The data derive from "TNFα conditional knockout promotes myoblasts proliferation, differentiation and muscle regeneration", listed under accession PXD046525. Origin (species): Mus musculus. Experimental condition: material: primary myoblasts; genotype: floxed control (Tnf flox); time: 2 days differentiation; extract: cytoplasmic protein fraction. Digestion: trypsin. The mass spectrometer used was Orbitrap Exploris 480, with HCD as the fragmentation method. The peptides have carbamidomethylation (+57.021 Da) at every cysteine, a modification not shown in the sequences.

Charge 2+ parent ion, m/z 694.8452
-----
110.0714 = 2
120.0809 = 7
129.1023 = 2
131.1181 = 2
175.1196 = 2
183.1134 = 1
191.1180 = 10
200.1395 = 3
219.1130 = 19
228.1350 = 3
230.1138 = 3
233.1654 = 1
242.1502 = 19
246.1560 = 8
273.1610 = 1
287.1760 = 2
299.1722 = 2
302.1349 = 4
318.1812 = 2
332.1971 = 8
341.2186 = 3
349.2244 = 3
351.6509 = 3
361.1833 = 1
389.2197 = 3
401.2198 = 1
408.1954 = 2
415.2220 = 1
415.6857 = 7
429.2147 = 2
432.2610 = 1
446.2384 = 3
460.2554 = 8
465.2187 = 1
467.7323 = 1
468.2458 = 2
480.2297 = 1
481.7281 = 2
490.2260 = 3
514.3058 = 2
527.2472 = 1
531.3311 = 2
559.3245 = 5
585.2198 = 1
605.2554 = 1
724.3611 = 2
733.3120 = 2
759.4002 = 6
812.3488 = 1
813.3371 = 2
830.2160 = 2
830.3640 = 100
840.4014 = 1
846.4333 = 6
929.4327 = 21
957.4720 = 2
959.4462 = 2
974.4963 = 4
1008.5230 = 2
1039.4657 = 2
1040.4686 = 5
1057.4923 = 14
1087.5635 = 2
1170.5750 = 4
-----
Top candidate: AFIQVPQDEDAR (secure)
Chemical formula: C60H93N17O21
Precursor error: +1.9 ppm
Explained intensity: 78%
Cleavages seen: 10 of 11
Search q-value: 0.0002
Measured neutral mass: 1387.676 Da
Peak identities:
830.3640	y7
929.4327	y8
219.1130	b2
242.1502	int. IQ
1057.4923	y9
191.1180	a2
332.1971	b3
460.2554	b4
246.1560	y2
120.0809	immonium F
415.6857	y7^2
1040.4686	y9-NH3
559.3245	b5
1170.5750	y10
341.2186	int. IQV
228.1350	int. QV
200.1395	int. QV-CO
490.2260	y4
389.2197	int. FIQ
531.3311	a5
175.1196	y1
813.3371	y7-NH3
733.3120	y6
605.2554	y5
465.2187	y8^2
432.2610	a4
361.1833	y3
812.3488	y7-H2O
585.2198	int. PQDED